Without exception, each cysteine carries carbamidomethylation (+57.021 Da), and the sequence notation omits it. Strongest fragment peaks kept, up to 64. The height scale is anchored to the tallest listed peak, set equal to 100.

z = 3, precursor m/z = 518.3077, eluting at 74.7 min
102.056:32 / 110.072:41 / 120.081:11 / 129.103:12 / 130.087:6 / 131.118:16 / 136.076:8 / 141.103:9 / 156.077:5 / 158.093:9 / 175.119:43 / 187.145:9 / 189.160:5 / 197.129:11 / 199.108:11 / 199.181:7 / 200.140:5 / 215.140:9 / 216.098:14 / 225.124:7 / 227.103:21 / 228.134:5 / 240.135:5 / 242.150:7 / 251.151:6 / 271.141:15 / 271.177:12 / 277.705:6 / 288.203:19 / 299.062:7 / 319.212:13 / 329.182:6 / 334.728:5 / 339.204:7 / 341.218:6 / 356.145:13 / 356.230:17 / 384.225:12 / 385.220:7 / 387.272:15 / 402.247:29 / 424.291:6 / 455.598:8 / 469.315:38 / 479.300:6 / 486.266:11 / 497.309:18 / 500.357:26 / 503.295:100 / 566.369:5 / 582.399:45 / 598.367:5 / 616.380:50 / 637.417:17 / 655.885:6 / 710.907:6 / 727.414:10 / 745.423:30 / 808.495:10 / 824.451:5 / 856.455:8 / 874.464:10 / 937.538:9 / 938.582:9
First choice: LK(gg)ILPEEITNLR 99%
Calculated monoisotopic mass: 1551.8984 Da | Precursor mass error: +1.8 ppm | Matched intensity: 65% | Cleavages seen: 10 of 11 | Taxon: Homo sapiens | Precursor neutral mass: 1551.901 Da | Order not fixed by the main ion series: L1-K2
Labelled peaks:
y1: 175.12
y2: 288.20
y3: 402.25
y4: 503.30
y5: 616.38
y6: 745.42
y7: 874.46
y8(2+): 486.27
b2: 356.23
b3: 469.32
b4: 582.40
b6: 808.50
b7: 937.54
y1-NH3: 158.09
y2-NH3: 271.18
y3-NH3: 385.22
y5-H2O: 598.37
y6-H2O: 727.41
y7-H2O: 856.46
b2-NH3: 339.20
internal IT-CO: 187.15
internal IT-H2O: 197.13
internal PE-CO: 199.11
internal NL-CO: 200.14
internal IT: 215.14
internal TN: 216.10
internal PE: 227.10
internal NL: 228.13
internal ITN: 329.18
internal PEE: 356.15
internal K(gg)ILP: 566.37
imm. E: 102.06

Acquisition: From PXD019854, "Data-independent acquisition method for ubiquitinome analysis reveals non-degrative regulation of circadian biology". Derived from Homo sapiens. Conditions of this sample: strain: U2OS; material: cells; treatment: MG132 (proteasome inhibitor); dose: 10 µM; time: 4 h; medium: DMEM with 10% fetal bovine serum; extract: diGly (K-ε-GG) antibody enrichment; fraction: pool P2. The protease used was trypsin. Peptides were fragmented with HCD and the spectra were recorded on Q Exactive.